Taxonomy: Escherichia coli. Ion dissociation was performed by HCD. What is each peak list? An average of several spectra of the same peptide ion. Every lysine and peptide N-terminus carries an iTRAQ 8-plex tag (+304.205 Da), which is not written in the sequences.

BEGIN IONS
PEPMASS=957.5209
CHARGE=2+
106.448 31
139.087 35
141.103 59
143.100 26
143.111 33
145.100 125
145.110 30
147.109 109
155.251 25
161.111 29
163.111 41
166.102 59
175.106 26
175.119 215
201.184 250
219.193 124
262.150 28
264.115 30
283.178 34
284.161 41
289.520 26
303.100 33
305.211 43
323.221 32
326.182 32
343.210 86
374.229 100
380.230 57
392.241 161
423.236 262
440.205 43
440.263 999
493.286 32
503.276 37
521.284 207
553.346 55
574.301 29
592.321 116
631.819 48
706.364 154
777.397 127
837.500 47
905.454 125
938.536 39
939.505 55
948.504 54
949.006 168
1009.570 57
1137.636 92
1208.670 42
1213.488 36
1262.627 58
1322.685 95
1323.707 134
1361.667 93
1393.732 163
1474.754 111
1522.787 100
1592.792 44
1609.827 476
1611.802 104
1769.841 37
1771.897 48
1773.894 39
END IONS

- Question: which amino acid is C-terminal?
  R = arginine.

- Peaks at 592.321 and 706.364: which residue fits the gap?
  The match is asparagine (N): gap 114.043, residue mass 114.043.

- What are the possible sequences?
  SEANAQATNAVIPPAR
Posterior probability: 99%

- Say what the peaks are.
  440.263  y4+
423.236  y4-NH3+
175.119  y1+
521.284  b2+
949.006  precursor-NH3++
1393.732  y14+
392.241  b1+
706.364  b4+
1323.707  y13+ M+1
777.397  b5+
905.454  b6+
592.321  b3+
1474.754  b12+
1522.787  y15+
1322.685  y13+
1361.667  b11+
1137.636  y11+
343.210  y3+
1262.627  b10+
1009.570  y10+
553.346  y5+
948.504  precursor-H2O++
837.500  y8+
305.211  cleaved tag
1208.670  y12+
938.536  y9+
503.276  b2-H2O+
326.182  y3-NH3+
493.286  a2+
574.301  b3-H2O+

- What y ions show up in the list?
  y1, y3, y4, y5, y8, y9, y10, y11, y12, y13, y14 and y15.

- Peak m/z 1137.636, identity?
  m/z 1137.636 represents y11+, namely the last 11 residues (QATNAVIPPAR), charge 1+.